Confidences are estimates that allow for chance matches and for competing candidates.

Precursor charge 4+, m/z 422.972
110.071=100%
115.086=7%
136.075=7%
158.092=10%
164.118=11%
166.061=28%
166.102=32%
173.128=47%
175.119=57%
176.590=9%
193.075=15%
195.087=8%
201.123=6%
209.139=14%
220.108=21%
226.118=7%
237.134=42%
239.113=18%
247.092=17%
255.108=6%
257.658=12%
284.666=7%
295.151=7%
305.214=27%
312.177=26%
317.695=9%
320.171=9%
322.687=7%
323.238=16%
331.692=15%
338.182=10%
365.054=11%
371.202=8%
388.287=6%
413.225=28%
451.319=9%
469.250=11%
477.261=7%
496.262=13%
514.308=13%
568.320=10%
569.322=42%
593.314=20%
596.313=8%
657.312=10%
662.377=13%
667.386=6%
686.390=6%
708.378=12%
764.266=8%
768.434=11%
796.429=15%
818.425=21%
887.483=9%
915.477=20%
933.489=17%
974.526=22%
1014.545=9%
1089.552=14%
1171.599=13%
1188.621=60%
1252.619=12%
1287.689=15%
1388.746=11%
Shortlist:
  VHTVVDRPQPM(+15.99)THR (0.70)
  VHTVVDRPQP(+15.99)MTHR (0.30)
These differ only in where the modification sits.
Species: Mus musculus; Precursor neutral mass: 1687.859 Da
Peaks accounted for under the best match: 110.071 = H immonium, 158.092 = y1-NH3, 175.119 = y1, 209.139 = a2, 237.134 = b2, 295.151 = y2-NH3, 312.177 = y2, 320.171 = b3-H2O, 338.182 = b3, 371.202 = VDR internal, 413.225 = y3, 496.262 = y4-CH4SO, 593.314 = y5-CH4SO, 657.312 = y5, 818.425 = y7-CH4SO, 974.526 = y8-CH4SO, 1014.545 = b9-H2O, 1089.552 = y9-CH4SO, 1188.621 = y10-CH4SO, 1252.619 = y10, 1287.689 = y11-CH4SO, 1388.746 = y12-CH4SO

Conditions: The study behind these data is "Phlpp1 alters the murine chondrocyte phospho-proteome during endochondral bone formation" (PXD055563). The sample material stems from Mus musculus. The sample: material: chondrocytes; extract: total protein (unenriched); fraction: 11. Protease: trypsin. Tandem mass spectra were obtained on Orbitrap Fusion Lumos.